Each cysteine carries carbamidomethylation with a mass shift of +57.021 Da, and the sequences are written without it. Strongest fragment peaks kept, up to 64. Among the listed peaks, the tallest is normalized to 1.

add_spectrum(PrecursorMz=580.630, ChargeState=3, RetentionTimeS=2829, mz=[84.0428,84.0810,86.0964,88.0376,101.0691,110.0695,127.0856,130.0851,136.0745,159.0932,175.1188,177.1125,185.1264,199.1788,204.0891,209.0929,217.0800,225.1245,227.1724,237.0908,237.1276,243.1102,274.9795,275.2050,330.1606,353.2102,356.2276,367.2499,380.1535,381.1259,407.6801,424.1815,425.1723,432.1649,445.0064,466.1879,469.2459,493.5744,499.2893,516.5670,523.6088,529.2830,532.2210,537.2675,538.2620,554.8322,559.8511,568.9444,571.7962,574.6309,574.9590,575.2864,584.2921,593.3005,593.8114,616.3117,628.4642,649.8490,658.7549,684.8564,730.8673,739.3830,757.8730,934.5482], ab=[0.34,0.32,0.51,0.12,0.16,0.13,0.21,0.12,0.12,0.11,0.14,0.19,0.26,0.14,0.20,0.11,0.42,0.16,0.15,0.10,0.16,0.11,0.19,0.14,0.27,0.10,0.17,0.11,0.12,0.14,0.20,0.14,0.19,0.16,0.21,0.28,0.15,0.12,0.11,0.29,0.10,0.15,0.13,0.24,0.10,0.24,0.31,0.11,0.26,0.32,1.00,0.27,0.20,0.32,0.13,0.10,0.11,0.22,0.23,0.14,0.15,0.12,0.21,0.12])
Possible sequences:
1. QPSELELQQAFHQGK | 90%
Modified residues: none
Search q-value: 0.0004
Peak labels:
* 84.0428 = immonium E-H2O
* 84.0810 = immonium K-NH3
* 86.0964 = immonium L/I
* 101.0691 = a1
* 110.0695 = immonium H
* 130.0851 = y1-NH3
* 330.1606 = internal SEL
* 424.1815 = b4-H2O
* 469.2459 = y4
* 584.2921 = y10-H2O++
* 593.3005 = y10++
* 616.3117 = y5
* 757.8730 = y13++

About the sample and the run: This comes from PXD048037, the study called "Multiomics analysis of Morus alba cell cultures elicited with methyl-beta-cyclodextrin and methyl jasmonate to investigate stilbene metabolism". This one is from Morus alba. Recorded for this sample: material: suspension culture cells; extract: total protein, phenol extraction, tryptic digest; time: 72 h. The protease here was trypsin. Fragmentation: CID; instrument: 6550 iFunnel Q-TOF LC/MS.